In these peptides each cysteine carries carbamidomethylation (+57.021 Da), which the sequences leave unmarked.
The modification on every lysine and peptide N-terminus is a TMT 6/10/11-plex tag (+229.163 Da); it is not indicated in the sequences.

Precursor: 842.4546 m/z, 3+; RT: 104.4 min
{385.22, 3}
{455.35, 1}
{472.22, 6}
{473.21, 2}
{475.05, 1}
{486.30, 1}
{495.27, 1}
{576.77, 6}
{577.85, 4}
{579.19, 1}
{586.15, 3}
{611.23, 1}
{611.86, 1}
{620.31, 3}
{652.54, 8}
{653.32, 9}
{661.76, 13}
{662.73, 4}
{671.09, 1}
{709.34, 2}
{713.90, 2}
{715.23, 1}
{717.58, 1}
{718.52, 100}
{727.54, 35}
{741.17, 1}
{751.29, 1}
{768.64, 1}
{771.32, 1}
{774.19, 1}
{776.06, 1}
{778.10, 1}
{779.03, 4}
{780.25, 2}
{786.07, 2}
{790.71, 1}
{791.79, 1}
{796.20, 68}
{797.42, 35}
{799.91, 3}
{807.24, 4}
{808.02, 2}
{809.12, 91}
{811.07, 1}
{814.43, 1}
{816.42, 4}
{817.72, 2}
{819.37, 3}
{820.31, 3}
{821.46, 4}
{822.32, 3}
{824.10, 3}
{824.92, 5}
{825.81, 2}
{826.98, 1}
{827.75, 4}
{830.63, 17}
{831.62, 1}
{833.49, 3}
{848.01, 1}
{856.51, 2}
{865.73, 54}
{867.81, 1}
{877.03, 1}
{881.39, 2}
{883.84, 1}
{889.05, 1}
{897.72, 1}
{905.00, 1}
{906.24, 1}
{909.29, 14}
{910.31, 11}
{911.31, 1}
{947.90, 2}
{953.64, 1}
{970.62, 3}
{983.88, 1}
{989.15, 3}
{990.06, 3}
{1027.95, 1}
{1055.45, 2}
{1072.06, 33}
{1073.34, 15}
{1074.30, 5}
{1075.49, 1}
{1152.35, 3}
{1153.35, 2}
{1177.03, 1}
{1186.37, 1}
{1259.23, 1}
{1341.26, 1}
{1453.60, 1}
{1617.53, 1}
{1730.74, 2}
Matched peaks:
718.52	b11-H2O 2+
809.12	b12 2+
796.20	y7
865.73	b13 2+
727.54	b11 2+
909.29	y8
661.76	b10-H2O 2+
799.91	b12-H2O 2+
1152.35	b8
385.22	y3
833.49	y14-H2O 2+
586.15	y5
856.51	b13-H2O 2+
1153.35	b8 iso1
ID: ELPDGTFYSTLYLPINSPLR
Confidence: 90%
Formula: C115[13C]4H182N25[15N]O34; Calculated monoisotopic mass: 2524.3416 Da; Explained intensity: 59%; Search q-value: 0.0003; From protein: Endoribonuclease Dicer (Dicer1, Q8R418); Residues: 657-676; Taxon: Mus musculus; Order taken from the database: E1-Y8, S9-L11, P14-I15, N16-S17, P18-R20

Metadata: The sample analysed here came from Mus musculus. The proteins underwent trypsin digestion. The experiment used CID for fragmentation. Low-resolution MS/MS; allow 0.5 m/z on fragment masses.